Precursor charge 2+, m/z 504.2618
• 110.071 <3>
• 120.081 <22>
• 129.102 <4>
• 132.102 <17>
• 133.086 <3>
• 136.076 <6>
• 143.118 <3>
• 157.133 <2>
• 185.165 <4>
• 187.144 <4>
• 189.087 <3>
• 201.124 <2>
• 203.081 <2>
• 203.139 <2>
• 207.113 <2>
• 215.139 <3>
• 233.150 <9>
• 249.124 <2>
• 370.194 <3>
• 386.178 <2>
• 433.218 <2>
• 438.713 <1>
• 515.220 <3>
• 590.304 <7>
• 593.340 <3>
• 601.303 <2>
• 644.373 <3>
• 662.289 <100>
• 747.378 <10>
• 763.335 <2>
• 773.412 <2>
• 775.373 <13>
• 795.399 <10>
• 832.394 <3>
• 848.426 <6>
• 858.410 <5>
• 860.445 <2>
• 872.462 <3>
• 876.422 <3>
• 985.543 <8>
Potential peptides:
1) FERGGDITL, probability 0.99
Elemental formula: C44H70N12O15
Precursor mass error: +0.7 ppm
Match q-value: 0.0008
Taxon: Homo sapiens
Residues the ladder does not order: E2-R3, G4-D6
What each peak is:
120.081: Imm-F
132.102: y1
215.139: y2-18
233.150: y2
249.124: a2
386.178: RGGD internal
433.218: b3
438.713: b8(2+)
662.289: b6
747.378: a7
775.373: b7
848.426: a8
858.410: b8-18
860.445: y8
876.422: b8

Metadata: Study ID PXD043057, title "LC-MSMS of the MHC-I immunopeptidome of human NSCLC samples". Sample species: Homo sapiens. Sample details: material: lung tumor tissue; clinical group: non-small cell lung carcinoma; extract: MHC class I immunoprecipitation (W6/32), eluted peptides. Protease digestion: not performed. The instrument used was orbitrap.